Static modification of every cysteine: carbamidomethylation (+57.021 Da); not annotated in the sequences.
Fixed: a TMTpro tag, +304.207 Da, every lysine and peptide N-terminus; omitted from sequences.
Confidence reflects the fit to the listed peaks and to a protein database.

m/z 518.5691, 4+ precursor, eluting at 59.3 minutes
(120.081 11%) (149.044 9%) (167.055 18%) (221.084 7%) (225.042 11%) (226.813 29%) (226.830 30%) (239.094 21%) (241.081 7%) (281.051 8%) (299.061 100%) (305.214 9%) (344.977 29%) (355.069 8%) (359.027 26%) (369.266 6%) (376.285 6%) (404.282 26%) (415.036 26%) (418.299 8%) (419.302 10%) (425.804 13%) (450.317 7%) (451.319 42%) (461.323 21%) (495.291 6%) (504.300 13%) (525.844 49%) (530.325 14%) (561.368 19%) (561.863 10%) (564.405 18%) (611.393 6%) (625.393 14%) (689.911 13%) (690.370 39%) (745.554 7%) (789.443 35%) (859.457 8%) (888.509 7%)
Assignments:
* 451.319 = y1 +K
* 564.405 = y2 +L
* 369.266 = b1^2 +K
* 425.804 = b2^2 +L
* 461.323 = b3^2 +A
* 525.844 = b4^2 +E
* 561.368 = b5^2 +A
* 625.393 = b6^2 +Q
* 689.911 = b7^2 +E
* 305.214 = tag ion
Proposed peptides:
* KLAEAQEELK	0.99
Modified residues: only the fixed ones; Chemical formula: C74[13C]21H162N16[15N]6O27; Monoisotopic mass: 2070.2506 Da; Precursor error: -1.6 ppm; Neutral mass: 2070.247 Da; Order taken from the database: none

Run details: Proteins were digested with trypsin. MS/MS acquired on Orbitrap Fusion Lumos.